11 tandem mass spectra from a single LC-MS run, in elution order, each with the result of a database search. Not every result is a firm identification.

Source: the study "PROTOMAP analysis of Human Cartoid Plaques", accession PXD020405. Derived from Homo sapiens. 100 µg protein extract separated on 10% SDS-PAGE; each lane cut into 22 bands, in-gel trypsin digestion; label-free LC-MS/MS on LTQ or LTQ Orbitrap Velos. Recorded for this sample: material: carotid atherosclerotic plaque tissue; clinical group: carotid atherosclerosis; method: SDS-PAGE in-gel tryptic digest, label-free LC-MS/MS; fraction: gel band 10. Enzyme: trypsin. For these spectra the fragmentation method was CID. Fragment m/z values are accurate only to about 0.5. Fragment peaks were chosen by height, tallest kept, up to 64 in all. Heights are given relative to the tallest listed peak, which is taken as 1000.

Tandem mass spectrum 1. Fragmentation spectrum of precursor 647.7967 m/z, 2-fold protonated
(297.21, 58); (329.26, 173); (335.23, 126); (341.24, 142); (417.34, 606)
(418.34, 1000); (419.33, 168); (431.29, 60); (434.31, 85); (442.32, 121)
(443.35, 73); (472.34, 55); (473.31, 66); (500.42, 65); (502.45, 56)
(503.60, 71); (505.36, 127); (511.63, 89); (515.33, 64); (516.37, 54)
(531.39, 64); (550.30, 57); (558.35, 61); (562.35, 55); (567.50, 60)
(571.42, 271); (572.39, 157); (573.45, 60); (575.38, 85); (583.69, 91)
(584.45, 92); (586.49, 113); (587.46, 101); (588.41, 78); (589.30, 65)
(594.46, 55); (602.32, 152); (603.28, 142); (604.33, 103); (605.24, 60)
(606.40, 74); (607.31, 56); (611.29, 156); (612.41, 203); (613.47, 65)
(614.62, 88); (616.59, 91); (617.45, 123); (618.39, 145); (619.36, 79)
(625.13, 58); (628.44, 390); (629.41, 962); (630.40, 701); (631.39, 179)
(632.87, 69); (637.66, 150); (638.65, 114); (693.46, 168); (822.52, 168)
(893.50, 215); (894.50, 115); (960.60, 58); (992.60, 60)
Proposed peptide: AGC[+71.0371]VAESTAVC[+57.0215]R (prob. 0.90)
Ions assigned:
- 335.23: y(2)
- 434.31: y(3)
- 473.31: b(5)
- 505.36: y(4)
- 602.32: b(6)
- 606.40: y(5)
- 612.41: y(11)++
- 693.46: y(6)
- 822.52: y(7)
- 893.50: y(8)
- 894.50: y(8) 13C
- 960.60: b(10)
- 992.60: y(9)

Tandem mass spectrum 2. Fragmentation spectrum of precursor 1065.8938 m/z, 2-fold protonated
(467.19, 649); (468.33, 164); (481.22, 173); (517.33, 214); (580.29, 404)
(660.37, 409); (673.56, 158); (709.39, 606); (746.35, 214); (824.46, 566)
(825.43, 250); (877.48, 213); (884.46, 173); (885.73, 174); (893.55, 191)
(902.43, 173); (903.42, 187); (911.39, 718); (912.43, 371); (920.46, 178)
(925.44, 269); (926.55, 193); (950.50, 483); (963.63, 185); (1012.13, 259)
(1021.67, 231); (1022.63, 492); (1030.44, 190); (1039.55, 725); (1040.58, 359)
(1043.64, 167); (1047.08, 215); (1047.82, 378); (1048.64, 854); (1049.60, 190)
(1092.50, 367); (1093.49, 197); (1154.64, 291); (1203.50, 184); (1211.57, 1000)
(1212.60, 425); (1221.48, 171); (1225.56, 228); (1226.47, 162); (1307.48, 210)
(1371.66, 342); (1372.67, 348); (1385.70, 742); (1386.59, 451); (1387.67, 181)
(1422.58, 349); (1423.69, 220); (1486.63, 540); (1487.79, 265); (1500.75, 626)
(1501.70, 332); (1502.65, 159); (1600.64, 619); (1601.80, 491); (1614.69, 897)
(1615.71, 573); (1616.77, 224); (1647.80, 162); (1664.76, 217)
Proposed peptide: AC[+57.0215]DGINDC[+71.0371]GDQSDELC[+57.0215]C[+57.0215]K (prob. 0.90)
Ions assigned:
- 467.19: y(3)
- 468.33: y(3) 13C
- 517.33: b(5)
- 580.29: y(4)
- 709.39: y(5)
- 746.35: b(7)
- 824.46: y(6)
- 825.43: y(6) 13C
- 902.43: b(8)-H2O
- 903.42: b(8)-NH3
- 911.39: y(7)
- 912.43: y(7) 13C
- 920.46: b(8)
- 950.50: y(16)++
- 1030.44: y(17)++
- 1039.55: y(8)
- 1040.58: y(8) 13C
- 1092.50: b(10)
- 1093.49: b(10) 13C
- 1154.64: y(9)
- 1203.50: b(11)-NH3
- 1211.57: y(10)
- 1212.60: y(10) 13C
- 1307.48: b(12)
- 1385.70: y(11)
- 1386.59: y(11) 13C
- 1422.58: b(13)
- 1423.69: b(13) 13C
- 1500.75: y(12)
- 1501.70: y(12) 13C
- 1614.69: y(13)
- 1615.71: y(13) 13C
- 1664.76: b(15)

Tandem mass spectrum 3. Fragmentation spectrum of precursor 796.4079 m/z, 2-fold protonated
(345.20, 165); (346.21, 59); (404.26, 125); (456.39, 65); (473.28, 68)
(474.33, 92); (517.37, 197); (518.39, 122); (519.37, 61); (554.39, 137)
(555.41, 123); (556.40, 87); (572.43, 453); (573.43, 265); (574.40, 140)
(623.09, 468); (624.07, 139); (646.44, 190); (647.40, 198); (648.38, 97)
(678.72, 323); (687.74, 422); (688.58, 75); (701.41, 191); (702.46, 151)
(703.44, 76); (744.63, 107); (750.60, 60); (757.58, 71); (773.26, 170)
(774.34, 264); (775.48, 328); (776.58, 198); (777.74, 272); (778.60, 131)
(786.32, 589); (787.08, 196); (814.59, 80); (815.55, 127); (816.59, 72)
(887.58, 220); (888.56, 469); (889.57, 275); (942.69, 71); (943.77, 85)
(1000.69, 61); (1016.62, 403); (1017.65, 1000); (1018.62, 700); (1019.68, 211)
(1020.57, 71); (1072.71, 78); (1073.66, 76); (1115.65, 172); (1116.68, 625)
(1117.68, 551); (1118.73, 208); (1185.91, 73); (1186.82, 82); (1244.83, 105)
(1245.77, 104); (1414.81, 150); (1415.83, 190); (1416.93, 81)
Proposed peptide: AIC[+57.0215]TEAGLMALRER via the M+1 peak (prob. 0.99)
Ions assigned:
- 345.20: b(3)
- 473.28: y(8)++
- 573.43: y(4)
- 646.44: b(6)
- 757.58: y(6)-H2O
- 775.48: y(6)
- 776.58: y(6) 13C
- 888.56: y(7)
- 889.57: y(7) 13C
- 1000.69: b(10)-H2O
- 1016.62: y(9)

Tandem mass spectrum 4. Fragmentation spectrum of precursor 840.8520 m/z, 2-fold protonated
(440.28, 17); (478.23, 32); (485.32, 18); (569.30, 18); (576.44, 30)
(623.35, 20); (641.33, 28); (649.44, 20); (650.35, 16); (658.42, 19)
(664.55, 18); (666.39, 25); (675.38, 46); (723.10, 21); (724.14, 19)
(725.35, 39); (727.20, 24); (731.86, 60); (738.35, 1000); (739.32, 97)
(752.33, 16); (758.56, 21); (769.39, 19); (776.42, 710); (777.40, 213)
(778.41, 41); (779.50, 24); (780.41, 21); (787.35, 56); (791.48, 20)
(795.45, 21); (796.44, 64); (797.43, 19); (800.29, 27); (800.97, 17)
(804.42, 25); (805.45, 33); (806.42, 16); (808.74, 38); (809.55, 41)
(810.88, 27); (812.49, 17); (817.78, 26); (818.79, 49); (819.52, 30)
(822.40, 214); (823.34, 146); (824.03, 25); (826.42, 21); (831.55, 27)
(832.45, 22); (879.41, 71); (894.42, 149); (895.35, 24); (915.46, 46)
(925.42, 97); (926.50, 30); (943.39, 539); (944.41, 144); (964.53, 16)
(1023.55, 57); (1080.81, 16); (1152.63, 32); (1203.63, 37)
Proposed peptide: AFYM[+15.9949]EEGVPYC[+71.0371]ER (prob. 0.70)
Ions assigned:
- 478.23: y(3)
- 623.35: y(4)-H2O
- 641.33: y(4)
- 731.86: y(11)++
- 738.35: y(5)
- 739.32: y(5) 13C
- 787.35: b(6)
- 805.45: y(12)++
- 819.52: y(6)-H2O
- 826.42: b(7)-H2O
- 894.42: y(7)
- 895.35: y(7) 13C
- 915.46: a(8)
- 925.42: b(8)-H2O
- 926.50: b(8)-H2O 13C
- 943.39: b(8)
- 944.41: b(8) 13C
- 1023.55: y(8)
- 1152.63: y(9)
- 1203.63: b(10)

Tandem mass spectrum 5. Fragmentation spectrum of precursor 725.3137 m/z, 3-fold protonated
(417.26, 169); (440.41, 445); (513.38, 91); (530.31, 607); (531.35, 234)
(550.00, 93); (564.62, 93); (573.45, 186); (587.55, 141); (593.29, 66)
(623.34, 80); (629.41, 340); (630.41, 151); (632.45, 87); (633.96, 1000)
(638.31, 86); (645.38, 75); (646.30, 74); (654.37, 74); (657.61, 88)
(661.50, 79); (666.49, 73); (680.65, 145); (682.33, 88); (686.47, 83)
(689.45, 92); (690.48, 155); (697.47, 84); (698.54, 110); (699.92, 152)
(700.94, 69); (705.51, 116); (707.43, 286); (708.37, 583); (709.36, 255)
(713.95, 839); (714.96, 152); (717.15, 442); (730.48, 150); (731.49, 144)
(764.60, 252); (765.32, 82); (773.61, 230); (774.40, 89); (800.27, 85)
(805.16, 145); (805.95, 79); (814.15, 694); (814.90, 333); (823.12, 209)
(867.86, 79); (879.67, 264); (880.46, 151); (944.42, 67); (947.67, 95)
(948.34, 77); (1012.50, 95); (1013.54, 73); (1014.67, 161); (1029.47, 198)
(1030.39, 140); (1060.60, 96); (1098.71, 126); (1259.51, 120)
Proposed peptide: VYC[+57.0215]DM[+15.9949]NTEN[+0.9840]GGWTVIQNR (prob. 0.80) or VYC[+57.0215]DM[+15.9949]N[+0.9840]TENGGWTVIQNR (prob. 0.05)
Ions assigned (top candidate):
- 417.26: y(3)
- 513.38: y(4)-NH3
- 530.31: y(4)
- 531.35: y(4) 13C
- 573.45: y(10)++
- 629.41: y(5)
- 630.41: y(5) 13C
- 713.95: b(12)-H2O++
- 730.48: y(6)
- 773.61: b(13)++
- 814.15: b(14)-H2O++
- 823.12: b(14)++
- 879.67: b(15)++
- 1029.47: b(8)
- 1030.39: b(8) 13C

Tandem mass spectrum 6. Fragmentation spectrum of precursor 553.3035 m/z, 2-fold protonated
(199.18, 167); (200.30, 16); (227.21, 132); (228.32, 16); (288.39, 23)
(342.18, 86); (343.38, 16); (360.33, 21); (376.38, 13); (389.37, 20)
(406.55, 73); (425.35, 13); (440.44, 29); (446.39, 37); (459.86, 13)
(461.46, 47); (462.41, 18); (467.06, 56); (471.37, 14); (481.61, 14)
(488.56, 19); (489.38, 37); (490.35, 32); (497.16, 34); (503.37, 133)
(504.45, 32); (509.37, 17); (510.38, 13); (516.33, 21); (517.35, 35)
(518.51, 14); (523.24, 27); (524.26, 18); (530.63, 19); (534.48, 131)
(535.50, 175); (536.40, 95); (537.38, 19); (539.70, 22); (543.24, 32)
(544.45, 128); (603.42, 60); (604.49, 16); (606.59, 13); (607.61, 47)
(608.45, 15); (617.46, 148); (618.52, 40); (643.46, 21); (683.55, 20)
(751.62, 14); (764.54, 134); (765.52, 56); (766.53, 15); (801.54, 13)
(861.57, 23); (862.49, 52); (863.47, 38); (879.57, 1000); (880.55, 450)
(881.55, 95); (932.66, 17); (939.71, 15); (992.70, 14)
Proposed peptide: NKVFQ[+0.9840]EALR (prob. 0.50) or N[+0.9840]KVFQEALR (prob. 0.05)
Ions assigned (top candidate):
- 288.39: y(2)
- 342.18: b(3)
- 461.46: a(4)
- 489.38: b(4)
- 544.45: precursor-H2O++
- 617.46: y(5)
- 764.54: y(6)
- 765.52: y(6) 13C

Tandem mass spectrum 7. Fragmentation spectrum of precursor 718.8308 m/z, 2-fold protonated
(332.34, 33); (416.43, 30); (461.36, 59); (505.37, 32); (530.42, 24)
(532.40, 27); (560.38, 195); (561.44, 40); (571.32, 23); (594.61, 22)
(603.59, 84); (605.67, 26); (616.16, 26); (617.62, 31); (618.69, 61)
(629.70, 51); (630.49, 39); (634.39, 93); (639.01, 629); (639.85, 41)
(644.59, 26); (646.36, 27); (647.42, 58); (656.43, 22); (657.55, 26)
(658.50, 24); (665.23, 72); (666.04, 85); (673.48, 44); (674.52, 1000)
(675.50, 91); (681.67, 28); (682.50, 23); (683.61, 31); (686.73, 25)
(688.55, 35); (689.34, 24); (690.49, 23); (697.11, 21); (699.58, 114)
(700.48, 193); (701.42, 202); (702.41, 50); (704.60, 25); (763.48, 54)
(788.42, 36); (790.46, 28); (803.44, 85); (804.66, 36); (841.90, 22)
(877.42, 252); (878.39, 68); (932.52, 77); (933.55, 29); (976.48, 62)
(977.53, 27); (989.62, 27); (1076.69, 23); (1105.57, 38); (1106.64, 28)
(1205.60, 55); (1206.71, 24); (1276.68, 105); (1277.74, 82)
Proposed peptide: AFLEVNEEGSEAAA (prob. 0.99)
Ions assigned:
- 332.34: b(3)
- 461.36: b(4)
- 505.37: y(6)
- 532.40: a(5)
- 560.38: b(5)
- 561.44: b(5) 13C
- 634.39: y(7)
- 646.36: a(6)
- 656.43: b(6)-H2O
- 657.55: b(6)-NH3
- 674.52: b(6)
- 675.50: b(6) 13C
- 763.48: y(8)
- 803.44: b(7)
- 877.42: y(9)
- 878.39: y(9) 13C
- 932.52: b(8)
- 933.55: b(8) 13C
- 976.48: y(10)
- 977.53: y(10) 13C
- 989.62: b(9)
- 1076.69: b(10)
- 1105.57: y(11)
- 1106.64: y(11) 13C
- 1205.60: b(11)
- 1206.71: b(11) 13C
- 1276.68: b(12)
- 1277.74: b(12) 13C

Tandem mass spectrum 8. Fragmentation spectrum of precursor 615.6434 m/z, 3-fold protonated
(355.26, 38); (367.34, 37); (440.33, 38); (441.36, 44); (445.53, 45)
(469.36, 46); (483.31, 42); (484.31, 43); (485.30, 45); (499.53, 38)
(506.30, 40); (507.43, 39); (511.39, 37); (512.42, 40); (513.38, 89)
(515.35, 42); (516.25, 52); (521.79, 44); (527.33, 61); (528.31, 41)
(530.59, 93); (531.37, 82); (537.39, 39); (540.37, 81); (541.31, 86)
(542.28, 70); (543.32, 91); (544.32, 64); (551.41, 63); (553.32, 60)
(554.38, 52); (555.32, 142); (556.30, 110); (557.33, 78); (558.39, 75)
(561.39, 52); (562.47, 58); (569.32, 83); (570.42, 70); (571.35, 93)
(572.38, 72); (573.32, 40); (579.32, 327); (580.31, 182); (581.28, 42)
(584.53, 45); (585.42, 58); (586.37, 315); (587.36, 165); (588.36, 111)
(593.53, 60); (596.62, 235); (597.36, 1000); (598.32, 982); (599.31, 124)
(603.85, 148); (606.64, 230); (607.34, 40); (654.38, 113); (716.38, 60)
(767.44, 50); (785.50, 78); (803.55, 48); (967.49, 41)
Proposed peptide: TENPVIMGLSSQN[+0.9840]GQLR (prob. 0.70) or TENPVIMGLSSQ[+0.9840]NGQLR (prob. 0.10)
Ions assigned (top candidate):
- 541.31: b(5)
- 571.35: y(5)-NH3
- 596.62: y(11)++
- 654.38: b(6)
- 716.38: y(6)
- 767.44: b(7)-H2O
- 803.55: y(7)

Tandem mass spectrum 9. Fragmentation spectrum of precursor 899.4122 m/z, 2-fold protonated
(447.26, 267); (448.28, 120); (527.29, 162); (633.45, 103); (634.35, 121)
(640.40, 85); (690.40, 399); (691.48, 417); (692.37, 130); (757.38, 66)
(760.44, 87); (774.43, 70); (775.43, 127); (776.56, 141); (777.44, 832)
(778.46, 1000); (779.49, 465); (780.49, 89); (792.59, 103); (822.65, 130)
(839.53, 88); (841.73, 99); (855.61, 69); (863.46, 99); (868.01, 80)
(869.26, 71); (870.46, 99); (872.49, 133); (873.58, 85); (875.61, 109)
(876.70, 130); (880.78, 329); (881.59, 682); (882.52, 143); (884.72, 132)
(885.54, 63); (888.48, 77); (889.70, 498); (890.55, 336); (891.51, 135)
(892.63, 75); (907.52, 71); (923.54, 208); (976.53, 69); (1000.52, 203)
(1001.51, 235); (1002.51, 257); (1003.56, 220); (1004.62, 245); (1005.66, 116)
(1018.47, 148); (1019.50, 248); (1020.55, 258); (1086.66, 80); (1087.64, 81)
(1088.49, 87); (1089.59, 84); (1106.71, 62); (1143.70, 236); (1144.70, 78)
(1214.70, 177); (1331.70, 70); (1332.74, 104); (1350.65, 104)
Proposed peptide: SRTM[+15.9949]TPAGGSGSGLSDSGR via the M+1 peak (prob. 0.35)
Ions assigned:
- 634.35: y(6)
- 690.40: b(6)
- 691.48: y(7)
- 692.37: y(7) 13C
- 760.44: y(8)-H2O
- 777.44: y(17)++
- 778.46: y(8)
- 779.49: y(8) 13C
- 855.61: y(18)++
- 875.61: b(9)
- 889.70: precursor-H2O++
- 1001.51: b(11)-H2O
- 1002.51: b(11)-NH3
- 1018.47: y(12)-H2O
- 1019.50: b(11)
- 1088.49: b(12)-H2O
- 1106.71: b(12)

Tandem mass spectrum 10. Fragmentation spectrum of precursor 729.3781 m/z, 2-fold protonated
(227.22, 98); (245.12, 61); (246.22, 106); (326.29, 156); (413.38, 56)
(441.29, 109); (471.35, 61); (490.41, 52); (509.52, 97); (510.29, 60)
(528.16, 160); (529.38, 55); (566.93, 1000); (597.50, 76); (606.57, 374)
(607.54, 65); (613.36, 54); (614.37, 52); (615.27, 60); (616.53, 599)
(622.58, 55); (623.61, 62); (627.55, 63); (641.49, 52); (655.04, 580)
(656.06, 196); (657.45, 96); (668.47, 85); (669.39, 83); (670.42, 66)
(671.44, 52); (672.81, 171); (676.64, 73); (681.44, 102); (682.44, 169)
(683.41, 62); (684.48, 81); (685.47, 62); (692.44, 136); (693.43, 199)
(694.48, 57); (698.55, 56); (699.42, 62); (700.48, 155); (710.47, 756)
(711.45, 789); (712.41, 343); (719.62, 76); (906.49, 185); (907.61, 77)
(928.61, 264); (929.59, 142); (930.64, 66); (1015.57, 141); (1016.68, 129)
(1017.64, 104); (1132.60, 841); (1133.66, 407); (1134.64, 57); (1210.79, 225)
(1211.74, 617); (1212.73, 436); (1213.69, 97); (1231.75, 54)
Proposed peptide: SQQPSQGQSQLLR via the M+1 peak (prob. 0.45)
Ions assigned:
- 326.29: b(3)-H2O
- 413.38: a(4)
- 441.29: b(4)
- 528.16: b(5)
- 616.53: y(5)
- 928.61: b(9)

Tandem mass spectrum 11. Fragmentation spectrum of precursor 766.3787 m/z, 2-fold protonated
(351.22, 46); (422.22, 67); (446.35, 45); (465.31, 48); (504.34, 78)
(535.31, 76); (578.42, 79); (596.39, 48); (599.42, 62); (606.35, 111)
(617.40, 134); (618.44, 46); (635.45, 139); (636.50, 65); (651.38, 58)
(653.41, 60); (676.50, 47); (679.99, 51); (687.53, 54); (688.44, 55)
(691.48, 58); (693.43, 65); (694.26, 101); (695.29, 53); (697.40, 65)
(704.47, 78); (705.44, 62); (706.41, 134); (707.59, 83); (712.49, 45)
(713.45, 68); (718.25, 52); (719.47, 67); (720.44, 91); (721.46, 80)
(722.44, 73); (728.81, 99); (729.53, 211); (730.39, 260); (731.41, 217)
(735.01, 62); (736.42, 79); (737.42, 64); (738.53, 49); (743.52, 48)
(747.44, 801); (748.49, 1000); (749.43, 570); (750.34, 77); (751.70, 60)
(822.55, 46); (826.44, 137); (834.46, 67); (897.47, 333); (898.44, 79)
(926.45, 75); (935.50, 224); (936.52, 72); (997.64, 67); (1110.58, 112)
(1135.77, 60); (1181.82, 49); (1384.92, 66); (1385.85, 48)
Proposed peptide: SYTVAIAGYALAQM[+15.9949]G (prob. 0.80)
Ions assigned:
- 351.22: y(3)
- 422.22: y(4)
- 504.34: b(5)-H2O
- 535.31: y(5)
- 606.35: y(6)
- 617.40: b(6)-H2O
- 618.44: b(6)-H2O 13C
- 635.45: b(6)
- 636.50: b(6) 13C
- 688.44: b(7)-H2O
- 706.41: b(7)
- 826.44: y(8)
- 897.47: y(9)
- 898.44: y(9) 13C
- 926.45: b(9)
- 997.64: b(10)
- 1110.58: b(11)
- 1181.82: b(12)